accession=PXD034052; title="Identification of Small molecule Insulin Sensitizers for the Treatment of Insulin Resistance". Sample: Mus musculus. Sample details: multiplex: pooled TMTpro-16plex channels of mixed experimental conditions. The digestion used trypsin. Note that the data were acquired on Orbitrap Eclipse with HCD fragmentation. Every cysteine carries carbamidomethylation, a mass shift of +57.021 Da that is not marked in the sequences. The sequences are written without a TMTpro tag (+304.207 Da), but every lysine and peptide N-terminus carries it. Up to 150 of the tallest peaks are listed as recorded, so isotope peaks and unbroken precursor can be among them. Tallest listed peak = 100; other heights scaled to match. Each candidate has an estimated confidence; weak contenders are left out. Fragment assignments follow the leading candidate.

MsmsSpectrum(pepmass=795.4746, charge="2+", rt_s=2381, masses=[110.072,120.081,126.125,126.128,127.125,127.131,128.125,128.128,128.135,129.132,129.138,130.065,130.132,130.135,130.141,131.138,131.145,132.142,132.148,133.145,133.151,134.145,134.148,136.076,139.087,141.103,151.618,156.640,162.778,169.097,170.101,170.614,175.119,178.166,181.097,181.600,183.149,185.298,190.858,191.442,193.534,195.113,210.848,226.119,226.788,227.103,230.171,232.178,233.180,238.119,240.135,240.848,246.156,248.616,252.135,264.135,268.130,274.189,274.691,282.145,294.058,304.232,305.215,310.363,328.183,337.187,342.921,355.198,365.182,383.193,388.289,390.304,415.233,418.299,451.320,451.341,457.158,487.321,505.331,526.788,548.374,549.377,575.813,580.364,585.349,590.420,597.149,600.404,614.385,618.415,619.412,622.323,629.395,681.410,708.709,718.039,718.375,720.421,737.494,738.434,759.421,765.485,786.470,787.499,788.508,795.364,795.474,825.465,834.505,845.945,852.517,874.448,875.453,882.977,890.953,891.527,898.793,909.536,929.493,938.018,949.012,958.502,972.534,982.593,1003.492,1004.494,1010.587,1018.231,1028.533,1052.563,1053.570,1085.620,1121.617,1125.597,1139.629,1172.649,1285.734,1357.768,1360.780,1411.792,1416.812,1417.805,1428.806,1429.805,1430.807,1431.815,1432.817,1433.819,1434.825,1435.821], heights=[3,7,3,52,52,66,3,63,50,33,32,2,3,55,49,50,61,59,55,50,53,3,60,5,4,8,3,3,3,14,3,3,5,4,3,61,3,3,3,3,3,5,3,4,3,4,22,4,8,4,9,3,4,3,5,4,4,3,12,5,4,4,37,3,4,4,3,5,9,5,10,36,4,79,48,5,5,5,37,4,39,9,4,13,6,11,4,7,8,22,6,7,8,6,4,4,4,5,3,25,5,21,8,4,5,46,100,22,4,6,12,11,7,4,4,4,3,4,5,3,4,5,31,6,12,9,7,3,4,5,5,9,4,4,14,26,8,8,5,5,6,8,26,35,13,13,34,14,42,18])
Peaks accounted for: y1 (451.320), y2 (580.364), y3 (681.410), y4 (738.434), y5 (825.465), y6 (972.534), y7 (1085.620), y8 (1172.649), b1 (418.299), b2 (505.331), b3 (618.415), b4 (765.485), b5 (852.517), b6 (909.536), b7 (1010.587), b8 (1139.629), y4-H2O (720.421), b2-H2O (487.321), b3-H2O (600.404), b5-H2O (834.505), b6-H2O (891.527), b8-H2O (1121.617), a1 (390.304), a3 (590.420), a4 (737.494), a7 (982.593), parent-H2O++ (786.470), parent++ (795.474), imm(F) (120.081), intact tag (305.215), reporter (126.125), reporter (126.128), reporter (127.125), reporter (127.131), reporter (128.125), reporter (128.128), reporter (128.135), reporter (129.132), reporter (129.138), reporter (130.132), reporter (130.135), reporter (130.141), reporter (131.138), reporter (131.145), reporter (132.142), reporter (132.148), reporter (133.145), reporter (133.151), reporter (134.145), reporter (134.148)
What it could be:
  ISIFSGTEK | 99%
Chemical formula: C60[13C]14H122N12[15N]4O21 | Precursor error: +1.6 ppm | Explained intensity: 65% | Cleavages seen: 8 of 8 | Species: Mus musculus | Neutral mass: 1588.935 Da | Peptide ends: one end was not made by the enzyme | Order not fixed by the main ion series: none